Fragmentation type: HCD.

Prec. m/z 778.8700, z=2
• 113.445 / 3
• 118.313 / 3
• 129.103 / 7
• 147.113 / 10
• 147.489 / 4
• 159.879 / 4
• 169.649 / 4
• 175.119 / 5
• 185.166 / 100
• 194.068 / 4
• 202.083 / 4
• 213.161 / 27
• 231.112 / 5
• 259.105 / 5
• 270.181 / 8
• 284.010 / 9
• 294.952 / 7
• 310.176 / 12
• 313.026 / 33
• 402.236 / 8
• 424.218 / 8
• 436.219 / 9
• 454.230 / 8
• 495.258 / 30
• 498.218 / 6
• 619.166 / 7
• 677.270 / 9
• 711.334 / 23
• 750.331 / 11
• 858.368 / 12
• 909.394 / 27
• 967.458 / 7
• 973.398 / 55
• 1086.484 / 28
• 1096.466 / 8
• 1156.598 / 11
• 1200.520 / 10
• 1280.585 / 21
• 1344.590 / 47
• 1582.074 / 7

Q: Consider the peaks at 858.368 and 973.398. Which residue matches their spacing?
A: Between the peaks lies a gap of 115.030, matching aspartate (D), for which the residue mass is 115.027.

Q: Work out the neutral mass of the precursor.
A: (m/z − 1.00728) × 2 = 1555.725 Da.

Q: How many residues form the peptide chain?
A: Residues: 14.

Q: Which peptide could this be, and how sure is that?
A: VIGSNLDM[Oxidation]SEANYK
Confidence: 99%

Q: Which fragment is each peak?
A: 129.103 is y1-H2O; 147.113 is y1; 185.166 is a2; 202.083 is SN internal; 213.161 is b2; 259.105 is GSN internal; 270.181 is b3; 310.176 is y2; 424.218 is y3; 454.230 is b5-NH3; 495.258 is y4; 711.334 is y6; 858.368 is y7; 909.394 is y8-CH4SO; 973.398 is y8; 1086.484 is y9; 1200.520 is y10; 1280.585 is y12-CH4SO; 1344.590 is y12

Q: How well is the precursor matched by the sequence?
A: The error is +4.3 ppm, given a calculated m/z of 778.8667.

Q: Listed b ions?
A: b2 and b3.